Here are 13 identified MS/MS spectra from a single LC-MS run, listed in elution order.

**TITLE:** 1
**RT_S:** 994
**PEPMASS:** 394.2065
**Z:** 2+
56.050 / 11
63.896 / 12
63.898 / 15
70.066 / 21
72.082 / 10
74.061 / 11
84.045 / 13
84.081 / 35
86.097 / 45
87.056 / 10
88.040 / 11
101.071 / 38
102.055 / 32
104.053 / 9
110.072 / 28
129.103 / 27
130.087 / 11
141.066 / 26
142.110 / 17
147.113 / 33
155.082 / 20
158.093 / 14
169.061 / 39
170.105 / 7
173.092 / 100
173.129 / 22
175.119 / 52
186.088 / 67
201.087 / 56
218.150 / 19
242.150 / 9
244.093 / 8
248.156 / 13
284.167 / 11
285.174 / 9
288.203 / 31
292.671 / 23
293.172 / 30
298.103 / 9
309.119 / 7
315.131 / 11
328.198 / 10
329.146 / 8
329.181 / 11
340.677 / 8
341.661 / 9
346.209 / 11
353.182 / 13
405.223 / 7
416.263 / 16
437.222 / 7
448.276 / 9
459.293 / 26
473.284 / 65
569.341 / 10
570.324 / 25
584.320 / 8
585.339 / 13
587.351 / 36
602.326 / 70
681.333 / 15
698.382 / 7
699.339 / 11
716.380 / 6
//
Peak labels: 84.045: immonium E-H2O; 86.097: immonium L/I; 87.056: immonium N; 101.071: immonium Q; 102.055: immonium E; 158.093: a2; 169.061: b2-NH3; 175.119: y1; 186.088: b2; 288.203: y2; 298.103: b3-NH3; 315.131: b3; 416.263: y3; 473.284: y4; 584.320: y5-H2O; 602.326: y5; 699.339: y6-NH3
Candidates, best first:
1. ANEGQLR - 99%
Modifications: none; Mass error: +0.0 ppm; Residues the ladder does not order: A1-N2

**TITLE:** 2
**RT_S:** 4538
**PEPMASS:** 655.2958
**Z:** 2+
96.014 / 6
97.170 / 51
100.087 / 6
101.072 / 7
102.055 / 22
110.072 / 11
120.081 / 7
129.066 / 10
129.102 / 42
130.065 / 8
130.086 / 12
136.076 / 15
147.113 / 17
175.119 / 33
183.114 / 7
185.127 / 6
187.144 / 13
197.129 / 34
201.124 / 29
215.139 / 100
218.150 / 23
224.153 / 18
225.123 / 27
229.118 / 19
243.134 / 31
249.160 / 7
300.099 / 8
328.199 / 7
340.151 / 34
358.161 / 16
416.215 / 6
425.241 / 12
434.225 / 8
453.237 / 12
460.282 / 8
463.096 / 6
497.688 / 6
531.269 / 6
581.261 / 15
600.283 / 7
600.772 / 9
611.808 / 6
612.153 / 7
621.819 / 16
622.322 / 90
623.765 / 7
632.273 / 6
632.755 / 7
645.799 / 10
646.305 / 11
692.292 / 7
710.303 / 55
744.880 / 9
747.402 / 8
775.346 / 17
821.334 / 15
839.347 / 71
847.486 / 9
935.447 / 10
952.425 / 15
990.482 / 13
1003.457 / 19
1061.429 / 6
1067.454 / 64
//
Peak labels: 102.055: a1; 129.102: y1-H2O; 130.086: y1-NH3; 147.113: y1; 201.124: y2-NH3; 215.139: a2; 218.150: y2; 225.123: b2-H2O; 229.118: ID internal; 243.134: b2; 340.151: b3-H2O; 358.161: b3; 416.215: y4-H2O; 434.225: y4; 453.237: b4-H2O; 581.261: y5; 600.283: b5; 646.305: y6-CH4SO; 692.292: y6-H2O; 710.303: y6; 775.346: y7-CH4SO; 821.334: y7-H2O; 839.347: y7; 952.425: y8; 1003.457: y9-CH4SO; 1067.454: y9
Candidates, best first:
1. EIDLEEM[Oxidation]SEAK - 99%
Modifications: oxidation on M7; Mass error: +1.2 ppm; Residues the ladder does not order: E1-I2, S8-E9

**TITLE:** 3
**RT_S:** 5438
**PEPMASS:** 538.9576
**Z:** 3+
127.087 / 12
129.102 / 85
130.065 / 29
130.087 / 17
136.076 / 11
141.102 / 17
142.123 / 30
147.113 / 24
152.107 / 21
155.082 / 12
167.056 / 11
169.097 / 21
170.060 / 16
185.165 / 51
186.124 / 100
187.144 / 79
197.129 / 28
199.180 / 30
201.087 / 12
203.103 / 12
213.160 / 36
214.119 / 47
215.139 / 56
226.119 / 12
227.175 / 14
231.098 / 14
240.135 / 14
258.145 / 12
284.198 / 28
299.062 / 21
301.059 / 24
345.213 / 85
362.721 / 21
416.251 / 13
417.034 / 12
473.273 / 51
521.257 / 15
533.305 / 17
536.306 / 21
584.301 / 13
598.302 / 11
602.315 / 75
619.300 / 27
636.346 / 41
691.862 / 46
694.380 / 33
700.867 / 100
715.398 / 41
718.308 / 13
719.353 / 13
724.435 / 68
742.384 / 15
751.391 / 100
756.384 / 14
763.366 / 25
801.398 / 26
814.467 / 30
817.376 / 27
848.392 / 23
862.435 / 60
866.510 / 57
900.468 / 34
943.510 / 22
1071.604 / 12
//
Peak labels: 129.102: y1-H2O; 130.087: y1-NH3; 141.102: AP-CO internal; 147.113: y1; 169.097: AP internal; 185.165: VI-CO internal; 187.144: a2; 197.129: b2-H2O; 201.087: EA internal; 203.103: TE-CO internal; 213.160: VI internal; 215.139: b2; 226.119: GAP internal; 231.098: TE internal; 240.135: EK-H2O internal; 258.145: EK internal; 345.213: y3; 416.251: y4; 473.273: y5; 536.306: y10^2; 584.301: y6-H2O; 602.315: y6; 636.346: y12^2; 691.862: y13-H2O^2; 700.867: y13^2; 715.398: y7; 742.384: y14-H2O^2; 751.391: y14^2; 801.398: b7; 814.467: y8; 900.468: b8; 943.510: y9; 1071.604: y10
Candidates, best first:
1. LTEAEKEVIEGAPTK - 99%
Modifications: none; Mass error: -0.2 ppm; Residues the ladder does not order: A4-E5, P13-T14

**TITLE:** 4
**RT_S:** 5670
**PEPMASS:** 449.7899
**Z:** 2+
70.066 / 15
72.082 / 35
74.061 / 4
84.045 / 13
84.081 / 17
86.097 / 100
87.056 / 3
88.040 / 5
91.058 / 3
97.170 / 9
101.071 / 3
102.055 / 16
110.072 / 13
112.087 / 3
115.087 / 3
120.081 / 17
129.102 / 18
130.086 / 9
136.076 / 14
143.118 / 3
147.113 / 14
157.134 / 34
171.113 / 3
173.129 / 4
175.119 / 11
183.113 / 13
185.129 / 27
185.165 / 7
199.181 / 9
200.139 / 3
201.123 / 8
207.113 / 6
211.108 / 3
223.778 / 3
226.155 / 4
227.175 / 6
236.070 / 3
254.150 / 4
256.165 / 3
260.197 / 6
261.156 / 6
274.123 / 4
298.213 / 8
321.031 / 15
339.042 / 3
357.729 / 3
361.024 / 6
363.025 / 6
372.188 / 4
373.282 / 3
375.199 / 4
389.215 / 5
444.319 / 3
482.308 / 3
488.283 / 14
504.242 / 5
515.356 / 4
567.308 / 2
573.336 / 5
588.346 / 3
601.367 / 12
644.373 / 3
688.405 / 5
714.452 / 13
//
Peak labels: 72.082: immonium V; 84.045: immonium Q-NH3; 84.081: immonium K-NH3; 86.097: immonium L/I; 87.056: immonium N; 101.071: immonium Q; 129.102: y1-H2O; 130.086: y1-NH3; 147.113: y1; 157.134: a2; 185.129: b2; 199.181: LL-CO internal; 227.175: LL internal; 261.156: y2; 298.213: b3; 357.729: y6^2; 372.188: y3-NH3; 389.215: y3; 488.283: y4; 601.367: y5; 714.452: y6
Candidates, best first:
1. ALLLVQNK - 99%
Modifications: none; Mass error: +0.6 ppm; Residues the ladder does not order: A1-L2

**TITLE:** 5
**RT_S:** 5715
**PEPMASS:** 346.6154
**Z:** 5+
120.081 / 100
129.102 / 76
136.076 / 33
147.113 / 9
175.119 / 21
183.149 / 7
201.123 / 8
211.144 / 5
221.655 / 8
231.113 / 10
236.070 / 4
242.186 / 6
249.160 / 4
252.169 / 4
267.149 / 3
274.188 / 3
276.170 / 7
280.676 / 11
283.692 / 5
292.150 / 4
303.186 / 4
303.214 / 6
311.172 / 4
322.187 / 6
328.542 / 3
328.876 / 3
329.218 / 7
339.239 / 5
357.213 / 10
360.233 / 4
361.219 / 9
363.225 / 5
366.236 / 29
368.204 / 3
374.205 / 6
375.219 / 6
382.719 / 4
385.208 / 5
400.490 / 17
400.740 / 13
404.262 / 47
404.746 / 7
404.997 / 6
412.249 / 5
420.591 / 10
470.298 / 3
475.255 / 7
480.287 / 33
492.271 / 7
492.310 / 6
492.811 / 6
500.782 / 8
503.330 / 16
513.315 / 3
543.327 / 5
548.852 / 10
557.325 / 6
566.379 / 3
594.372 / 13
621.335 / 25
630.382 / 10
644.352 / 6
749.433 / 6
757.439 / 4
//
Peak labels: 136.076: immonium Y; 175.119: y1; 242.186: b2; 252.169: y4^2; 303.214: y2; 328.542: y8^3; 328.876: y8^3 M+1; 329.218: a3; 357.213: b3; 366.236: y9^3; 368.204: RPN internal; 404.262: y3; 420.591: y10^3; 470.298: b4; 492.310: y8^2; 492.811: y8^2 M+1; 503.330: y4; 548.852: y9^2; 557.325: b9^2; 630.382: y10^2
Candidates, best first:
1. LKDLYIRPNIVTKR - 99%
Modifications: none; Mass error: -0.2 ppm; Residues the ladder does not order: L1-K2, R7-N9

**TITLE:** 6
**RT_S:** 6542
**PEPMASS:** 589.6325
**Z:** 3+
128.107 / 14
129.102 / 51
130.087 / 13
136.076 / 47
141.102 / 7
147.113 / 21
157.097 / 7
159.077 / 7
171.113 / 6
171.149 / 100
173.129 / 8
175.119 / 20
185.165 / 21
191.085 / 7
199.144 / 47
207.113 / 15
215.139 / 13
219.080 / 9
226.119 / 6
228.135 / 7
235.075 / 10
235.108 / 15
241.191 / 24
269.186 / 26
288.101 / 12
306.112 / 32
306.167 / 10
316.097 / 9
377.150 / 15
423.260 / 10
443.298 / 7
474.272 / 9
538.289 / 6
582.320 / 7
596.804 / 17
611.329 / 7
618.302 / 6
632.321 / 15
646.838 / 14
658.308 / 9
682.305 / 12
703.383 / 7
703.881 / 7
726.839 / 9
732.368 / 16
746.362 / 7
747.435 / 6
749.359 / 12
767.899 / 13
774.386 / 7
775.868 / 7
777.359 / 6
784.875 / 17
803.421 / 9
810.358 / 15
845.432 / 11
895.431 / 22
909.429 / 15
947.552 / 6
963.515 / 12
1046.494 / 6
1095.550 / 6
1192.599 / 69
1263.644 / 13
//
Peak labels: 129.102: y1-H2O; 130.087: y1-NH3; 136.076: immonium Y; 147.113: y1; 159.077: AS internal; 171.113: VA internal; 171.149: a2; 191.085: M[Oxidation]A-CO internal; 199.144: b2; 219.080: M[Oxidation]A internal; 235.075: SM[Oxidation] internal; 288.101: ASM[Oxidation]-H2O internal; 306.112: ASM[Oxidation] internal; 377.150: ASM[Oxidation]A internal; 423.260: y3; 538.289: y4; 596.804: y10^2; 632.321: y11^2; 732.368: y6; 749.359: y13^2; 775.868: y14-H2O^2; 784.875: y14^2; 895.431: y7; 1095.550: y9; 1192.599: y10; 1263.644: y11
Candidates, best first:
1. VVASM[Oxidation]APSIYGHDYIK - 99%
Modifications: oxidation on M5; Mass error: +2.7 ppm; Residues the ladder does not order: S4-M5, S8-I9, G11-H12, Y14-I15

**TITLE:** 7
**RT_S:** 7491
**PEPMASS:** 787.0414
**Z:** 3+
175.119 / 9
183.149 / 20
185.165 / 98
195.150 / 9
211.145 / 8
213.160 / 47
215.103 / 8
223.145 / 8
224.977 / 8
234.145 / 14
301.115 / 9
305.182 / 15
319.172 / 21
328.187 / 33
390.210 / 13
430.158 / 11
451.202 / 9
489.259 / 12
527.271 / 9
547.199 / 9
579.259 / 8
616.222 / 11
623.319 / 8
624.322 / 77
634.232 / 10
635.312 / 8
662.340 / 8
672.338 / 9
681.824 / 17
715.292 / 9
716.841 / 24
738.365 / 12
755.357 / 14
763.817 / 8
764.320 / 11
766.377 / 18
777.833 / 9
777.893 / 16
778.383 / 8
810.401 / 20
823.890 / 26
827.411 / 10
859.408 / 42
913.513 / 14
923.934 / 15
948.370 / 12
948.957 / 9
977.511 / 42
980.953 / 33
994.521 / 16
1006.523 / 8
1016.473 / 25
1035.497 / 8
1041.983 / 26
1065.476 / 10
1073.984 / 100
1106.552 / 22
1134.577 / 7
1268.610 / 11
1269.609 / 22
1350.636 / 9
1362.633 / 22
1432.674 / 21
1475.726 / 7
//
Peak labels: 175.119: y1; 185.165: a2; 195.150: b2-H2O; 213.160: b2; 215.103: VD internal; 301.115: DAN internal; 328.187: b3; 430.158: DANE internal; 489.259: y8^2; 623.319: y5; 635.312: y10^2; 716.841: y11^2; 766.377: y12^2; 823.890: y13^2; 827.411: y14-CH4SO^2; 859.408: y14^2; 913.513: y8-CH4SO; 923.934: y15^2; 948.957: y16-CH4SO^2; 977.511: y8; 980.953: y16^2; 1016.473: y17^2; 1041.983: y18-CH4SO^2; 1065.476: y18-NH3^2; 1073.984: y18^2; 1106.552: y9; 1269.609: y10; 1432.674: y11
Candidates, best first:
1. LVDANEADVYYEPEKTIM[Oxidation]SR - 99%
Modifications: oxidation on M18; Mass error: -1.1 ppm; Residues the ladder does not order: L1-V2, P13-K15, T16-S19

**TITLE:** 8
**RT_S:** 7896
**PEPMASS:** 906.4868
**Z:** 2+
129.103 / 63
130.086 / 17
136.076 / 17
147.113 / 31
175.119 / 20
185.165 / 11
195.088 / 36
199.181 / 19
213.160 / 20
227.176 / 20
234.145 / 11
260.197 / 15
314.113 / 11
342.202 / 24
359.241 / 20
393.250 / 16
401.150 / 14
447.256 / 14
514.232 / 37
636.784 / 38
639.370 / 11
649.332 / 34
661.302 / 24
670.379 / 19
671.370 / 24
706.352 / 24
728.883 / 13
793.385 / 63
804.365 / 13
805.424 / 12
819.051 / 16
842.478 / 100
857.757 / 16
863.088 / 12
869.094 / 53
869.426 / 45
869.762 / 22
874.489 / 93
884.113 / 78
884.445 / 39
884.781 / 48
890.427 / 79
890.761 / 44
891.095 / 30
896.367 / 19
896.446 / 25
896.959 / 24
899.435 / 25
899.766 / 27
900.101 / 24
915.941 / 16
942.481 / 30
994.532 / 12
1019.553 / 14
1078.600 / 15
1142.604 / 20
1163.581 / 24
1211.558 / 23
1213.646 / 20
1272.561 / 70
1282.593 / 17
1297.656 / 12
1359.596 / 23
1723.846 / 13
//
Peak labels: 175.119: y1; 199.181: a2; 227.176: b2; 359.241: y3; 639.370: y12-CH4SO^2; 670.379: b6; 671.370: y12^2; 728.883: y13^2; 805.424: y7; 874.489: parent-CH4SO^2; 942.481: y8; 1078.600: b10; 1142.604: y10; 1213.646: y11
Candidates, best first:
1. LIEDKASIHALM[Oxidation]DLAR - 90%
Modifications: oxidation on M12; Mass error: -1.1 ppm; Residues the ladder does not order: S7-I8, L11-D13, L14-A15

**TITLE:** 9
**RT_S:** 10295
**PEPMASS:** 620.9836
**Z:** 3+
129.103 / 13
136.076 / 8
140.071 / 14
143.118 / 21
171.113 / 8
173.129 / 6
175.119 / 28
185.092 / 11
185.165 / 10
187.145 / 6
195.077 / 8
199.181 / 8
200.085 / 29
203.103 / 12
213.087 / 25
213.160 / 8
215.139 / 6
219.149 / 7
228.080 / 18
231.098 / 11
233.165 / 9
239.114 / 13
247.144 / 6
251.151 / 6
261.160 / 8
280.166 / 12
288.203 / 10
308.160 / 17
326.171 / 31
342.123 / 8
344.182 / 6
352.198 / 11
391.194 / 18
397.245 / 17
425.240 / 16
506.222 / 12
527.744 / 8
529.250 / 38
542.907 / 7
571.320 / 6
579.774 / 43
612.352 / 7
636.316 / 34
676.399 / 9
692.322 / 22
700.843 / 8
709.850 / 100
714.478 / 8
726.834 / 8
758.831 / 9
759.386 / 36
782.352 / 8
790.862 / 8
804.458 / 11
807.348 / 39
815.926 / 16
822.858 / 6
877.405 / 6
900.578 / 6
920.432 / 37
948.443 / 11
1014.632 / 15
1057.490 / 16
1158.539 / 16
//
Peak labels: 175.119: y1; 185.165: LV-CO internal; 187.145: TL-CO internal; 203.103: a2; 213.087: b2-H2O; 213.160: LV internal; 215.139: TL internal; 219.149: VF-CO internal; 231.098: b2; 233.165: FL-CO internal; 239.114: TH internal; 247.144: VF internal; 251.151: HL internal; 261.160: FL internal; 326.171: b3-H2O; 344.182: b3; 352.198: LTH internal; 391.194: y3; 425.240: b4-H2O; 506.222: y4; 529.250: y9^2; 579.774: y10^2; 636.316: y11^2; 692.322: y6; 700.843: y12-H2O^2; 709.850: y12^2; 759.386: y13^2; 804.458: b7; 807.348: y7; 815.926: y14^2; 920.432: y8; 1057.490: y9; 1158.539: y10
Candidates, best first:
1. ETLVFLTHLDSVDTDR - 99%
Modifications: none; Mass error: +1.3 ppm; Residues the ladder does not order: E1-T2, S11-V12, T14-D15

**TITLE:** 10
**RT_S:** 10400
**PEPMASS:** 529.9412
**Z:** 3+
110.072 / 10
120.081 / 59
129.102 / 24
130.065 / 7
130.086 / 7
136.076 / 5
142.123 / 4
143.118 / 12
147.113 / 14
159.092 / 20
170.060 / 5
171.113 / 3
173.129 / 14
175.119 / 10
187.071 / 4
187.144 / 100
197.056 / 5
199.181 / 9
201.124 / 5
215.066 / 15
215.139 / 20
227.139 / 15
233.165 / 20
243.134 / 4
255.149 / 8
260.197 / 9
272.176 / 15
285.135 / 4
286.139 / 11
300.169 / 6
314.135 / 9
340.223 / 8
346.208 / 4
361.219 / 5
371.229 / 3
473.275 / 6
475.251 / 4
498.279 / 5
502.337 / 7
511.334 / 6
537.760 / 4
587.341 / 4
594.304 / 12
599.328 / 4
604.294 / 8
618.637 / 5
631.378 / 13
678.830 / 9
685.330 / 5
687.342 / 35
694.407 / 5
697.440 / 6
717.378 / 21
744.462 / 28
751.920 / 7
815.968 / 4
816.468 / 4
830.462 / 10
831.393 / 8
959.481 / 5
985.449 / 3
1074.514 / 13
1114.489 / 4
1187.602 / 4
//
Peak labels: 129.102: y1-H2O; 130.086: y1-NH3; 147.113: y1; 159.092: immonium W; 187.144: a2; 215.139: b2; 260.197: y2; 371.229: y3-H2O; 537.760: y8^2; 594.304: y9^2; 678.830: y10-NH3^2; 687.342: y10^2; 831.393: y6; 959.481: y7; 1074.514: y8; 1187.602: y9
Candidates, best first:
1. TIWLDKC[Nethylmaleimide]VDELK - 99%
Modifications: N-ethylmaleimide on C7; Mass error: +0.2 ppm; Residues the ladder does not order: T1-I2, C7-E10

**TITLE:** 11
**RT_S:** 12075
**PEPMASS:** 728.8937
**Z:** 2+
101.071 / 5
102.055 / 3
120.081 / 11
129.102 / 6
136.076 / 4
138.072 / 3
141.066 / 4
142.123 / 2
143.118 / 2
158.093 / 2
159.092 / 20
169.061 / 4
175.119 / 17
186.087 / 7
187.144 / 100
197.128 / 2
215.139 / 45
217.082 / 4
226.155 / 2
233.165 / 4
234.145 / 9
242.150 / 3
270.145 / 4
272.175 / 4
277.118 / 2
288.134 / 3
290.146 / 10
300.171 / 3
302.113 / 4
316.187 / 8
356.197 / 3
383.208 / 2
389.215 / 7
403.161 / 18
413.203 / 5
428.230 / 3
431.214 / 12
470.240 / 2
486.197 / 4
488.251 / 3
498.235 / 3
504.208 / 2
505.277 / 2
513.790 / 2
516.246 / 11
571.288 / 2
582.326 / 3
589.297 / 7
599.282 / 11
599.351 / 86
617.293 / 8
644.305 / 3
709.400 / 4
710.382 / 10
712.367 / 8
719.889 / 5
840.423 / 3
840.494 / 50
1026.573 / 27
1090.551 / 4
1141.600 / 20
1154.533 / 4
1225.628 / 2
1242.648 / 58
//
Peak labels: 101.071: immonium Q; 158.093: y1-NH3; 159.092: immonium W; 175.119: y1; 187.144: a2; 197.128: b2-H2O; 215.139: b2; 217.082: TD internal; 242.150: LQ internal; 272.175: WL-CO internal; 290.146: y2; 300.171: WL internal; 302.113: DW internal; 316.187: b3; 389.215: y3; 403.161: TDW internal; 413.203: b4-H2O; 428.230: WLQ internal; 431.214: b4; 505.277: y8-NH3^2; 513.790: y8^2; 516.246: ITDW internal; 582.326: y5-NH3; 589.297: a5; 599.282: b5-H2O; 599.351: y5; 617.293: b5; 709.400: y6-H2O; 710.382: y6-NH3; 712.367: b6-H2O; 719.889: parent-H2O^2; 840.423: b7-H2O; 840.494: y7; 1026.573: y8; 1141.600: y9; 1225.628: y10-NH3; 1242.648: y10
Candidates, best first:
1. TITDWLQPIVDR - 99%
Modifications: none; Mass error: +0.5 ppm; Residues the ladder does not order: T1-I2, L6-Q7, P8-I9

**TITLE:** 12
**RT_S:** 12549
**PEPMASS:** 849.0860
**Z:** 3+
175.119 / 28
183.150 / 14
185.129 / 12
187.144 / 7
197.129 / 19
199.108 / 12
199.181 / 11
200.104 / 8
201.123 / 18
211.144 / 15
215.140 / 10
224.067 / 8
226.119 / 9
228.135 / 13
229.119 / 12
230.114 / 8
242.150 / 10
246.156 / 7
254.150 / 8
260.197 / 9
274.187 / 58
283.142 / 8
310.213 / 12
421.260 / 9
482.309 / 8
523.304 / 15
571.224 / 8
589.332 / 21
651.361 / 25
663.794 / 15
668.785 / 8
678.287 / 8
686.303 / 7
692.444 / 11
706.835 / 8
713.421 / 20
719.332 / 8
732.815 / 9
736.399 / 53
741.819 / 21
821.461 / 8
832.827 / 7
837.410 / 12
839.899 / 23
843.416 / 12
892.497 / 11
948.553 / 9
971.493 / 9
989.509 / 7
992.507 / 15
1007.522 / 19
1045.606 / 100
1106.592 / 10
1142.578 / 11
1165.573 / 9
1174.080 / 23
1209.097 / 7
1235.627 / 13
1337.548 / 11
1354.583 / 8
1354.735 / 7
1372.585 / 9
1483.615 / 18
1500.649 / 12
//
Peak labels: 175.119: y1; 187.144: LT-CO internal; 197.129: PV internal; 200.104: b2; 201.123: TV internal; 215.140: LT internal; 226.119: QP internal; 230.114: TQ internal; 274.187: y2; 310.213: PVL internal; 523.304: y9^2; 589.332: y5; 678.287: b11-NH3^2; 736.399: y6; 741.819: b12-H2O^2; 843.416: parent-NH3^3; 948.553: y8; 992.507: y16-NH3^2; 1045.606: y9; 1209.097: y20^2; 1354.583: b11-H2O; 1372.585: b11; 1483.615: b12-NH3; 1500.649: b12
Candidates, best first:
1. QAEESTFHC[Nethylmaleimide]LTQPVLFTVDVR - 90%
Modifications: N-ethylmaleimide on C9; Mass error: +1.7 ppm; Residues the ladder does not order: E3-T11, V14-L15, T17-D19

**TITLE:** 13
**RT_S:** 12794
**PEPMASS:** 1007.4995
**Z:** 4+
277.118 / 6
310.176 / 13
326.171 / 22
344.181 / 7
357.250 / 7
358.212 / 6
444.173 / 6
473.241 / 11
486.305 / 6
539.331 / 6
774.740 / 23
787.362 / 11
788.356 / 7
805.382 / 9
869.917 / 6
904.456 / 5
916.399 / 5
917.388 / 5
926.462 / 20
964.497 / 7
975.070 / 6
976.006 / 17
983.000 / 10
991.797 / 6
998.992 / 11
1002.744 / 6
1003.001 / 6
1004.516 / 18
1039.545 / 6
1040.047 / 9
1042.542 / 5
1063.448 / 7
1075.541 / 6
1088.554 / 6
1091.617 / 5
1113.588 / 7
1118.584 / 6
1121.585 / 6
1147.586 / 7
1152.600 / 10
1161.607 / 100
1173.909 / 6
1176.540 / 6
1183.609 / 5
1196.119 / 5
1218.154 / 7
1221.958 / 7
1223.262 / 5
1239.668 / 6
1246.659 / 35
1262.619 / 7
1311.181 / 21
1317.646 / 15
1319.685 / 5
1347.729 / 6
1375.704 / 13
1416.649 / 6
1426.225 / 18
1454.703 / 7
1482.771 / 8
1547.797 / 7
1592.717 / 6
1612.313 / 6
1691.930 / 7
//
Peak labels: 277.118: FE internal; 310.176: y2; 326.171: b3-H2O; 344.181: b3; 358.212: LPF internal; 444.173: ENAE internal; 473.241: b4-H2O; 774.740: y19^3; 787.362: b7-H2O; 869.917: y14^2; 916.399: b8-H2O; 917.388: b8-NH3; 926.462: y15^2; 983.000: y16^2; 1003.001: parent-H2O^4; 1004.516: y8; 1039.545: y17^2; 1040.047: y17^2 M+1; 1152.600: y19-H2O^2; 1161.607: y19^2; 1176.540: b10; 1218.154: y20^2; 1246.659: y21^2; 1311.181: y22^2; 1317.646: y11; 1375.704: y23^2; 1426.225: y24^2; 1454.703: y12; 1482.771: y25^2
Candidates, best first:
1. EITFENAEELTEEGLPFLILFHHPTDHNSIKDYK - 99%
Modifications: none; Mass error: +0.0 ppm; Residues the ladder does not order: E1-T3, F4-E9, P16-F17, F21-H22, P24-D26, H27-D32, Y33-K34

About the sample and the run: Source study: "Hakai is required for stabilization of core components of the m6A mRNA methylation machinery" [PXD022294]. Taxon: Drosophila melanogaster. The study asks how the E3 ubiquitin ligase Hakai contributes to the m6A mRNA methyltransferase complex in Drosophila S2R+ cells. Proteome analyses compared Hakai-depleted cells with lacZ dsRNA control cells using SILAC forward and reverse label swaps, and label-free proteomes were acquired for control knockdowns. Experimental condition: strain: S2R+; material: cells; genotype: control knockdown (lacZ dsRNA). Digestion of the proteins employed trypsin. Acquisition: HCD on Q Exactive Plus.